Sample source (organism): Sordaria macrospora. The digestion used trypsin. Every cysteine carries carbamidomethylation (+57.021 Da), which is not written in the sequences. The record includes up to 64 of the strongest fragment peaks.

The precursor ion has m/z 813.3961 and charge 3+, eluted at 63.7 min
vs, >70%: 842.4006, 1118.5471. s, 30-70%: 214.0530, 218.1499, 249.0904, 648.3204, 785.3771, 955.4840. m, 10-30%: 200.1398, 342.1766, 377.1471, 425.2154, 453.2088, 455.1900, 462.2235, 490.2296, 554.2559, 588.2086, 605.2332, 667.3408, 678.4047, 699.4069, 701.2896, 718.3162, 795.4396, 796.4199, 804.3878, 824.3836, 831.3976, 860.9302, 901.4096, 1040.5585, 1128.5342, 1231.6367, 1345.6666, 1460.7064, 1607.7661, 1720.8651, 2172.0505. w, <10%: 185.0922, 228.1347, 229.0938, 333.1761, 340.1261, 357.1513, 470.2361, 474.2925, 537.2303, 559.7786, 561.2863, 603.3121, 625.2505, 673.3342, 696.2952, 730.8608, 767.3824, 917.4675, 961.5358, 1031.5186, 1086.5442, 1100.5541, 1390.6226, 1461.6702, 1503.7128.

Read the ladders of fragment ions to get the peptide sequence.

The precursor at m/z 813.3961 with charge 3+ has a neutral mass of 2437.166 Da.

y ions: C-terminus first, starting mass water plus a proton (19.018):
y2 218.1499: +199.1321 = a mass that would fit A + K
y3 333.1761: +115.0262 = D
y4 462.2235: +129.0474 = E
y5 561.2863: +99.0628 = V
y6 648.3204: +87.0341 = S
y7 785.3771: +137.0567 = H
y8 842.4006: +57.0235 = G
y9 955.4840: +113.0834 = L/I
y10 1118.5471: +163.0631 = Y
y11 1231.6367: +113.0896 = L/I
y12 1345.6666: +114.0299 = N
y13 1460.7064: +115.0398 = D
y14 1607.7661: +147.0597 = F
y15 1720.8651: +113.0990 = L/I
MH+ - last y ion: 717.31 = a stretch that the mass alone does not identify

b series, N-terminal residue first, counted from a proton (1.007):
b2 249.0904: +248.0831 = a mass that would fit M(+15.99) + T
b3 377.1471: +128.0567 = Q
b5 605.2332: +228.0861 = a mass that would fit M + P, or N + N
b6 718.3162: +113.0830 = L/I
b7 831.3976: +113.0814 = L/I

Reading, N- to C-terminus: [248.0831]Q[228.0861]LLFDNLYLGHSVED[199.1321] (unresolved stretches are given as masses). L = Leu or Ile.

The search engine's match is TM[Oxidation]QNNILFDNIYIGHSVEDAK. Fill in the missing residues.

248.0831 Da is TM[Oxidation], whose residues add up to 248.083.
228.0861 Da is NN, whose residues add up to 228.086.
199.1321 Da is AK, whose residues add up to 199.132.
The peptide's calculated mass is 2437.158 Da.

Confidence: 99%
Explained peaks: 218.15 y2 +AK, 333.18 y3 +D, 462.22 y4 +E, 561.29 y5 +V, 648.32 y6 +S, 785.38 y7 +H, 842.40 y8 +G, 955.48 y9 +I, 1118.55 y10 +Y, 559.78 y10++, 1231.64 y11 +I, 1345.67 y12 +N, 673.33 y12++, 1460.71 y13 +D, 730.86 y13++, 1607.77 y14 +F, 804.39 y14++, 1720.87 y15 +L, 860.93 y15++, 917.47 y16++ +I, 1031.52 y18++ +NN, 249.09 b2 +TM[Oxidation], 377.15 b3 +Q, 605.23 b5 +NN, 718.32 b6 +I, 831.40 b7 +L, 200.14 y2-H2O, 824.38 y8-H2O, 2172.05 y19-H2O, 1086.54 y19-H2O++, 185.09 b2-CH4SO, 588.21 b5-NH3, 701.29 b6-NH3, 228.13 int(NI), 229.09 int(NN), 342.18 int(NNI), 357.15 int(QNN), 453.21 int(HSVE), 470.24 int(QNNI), 490.23 int(LFDN)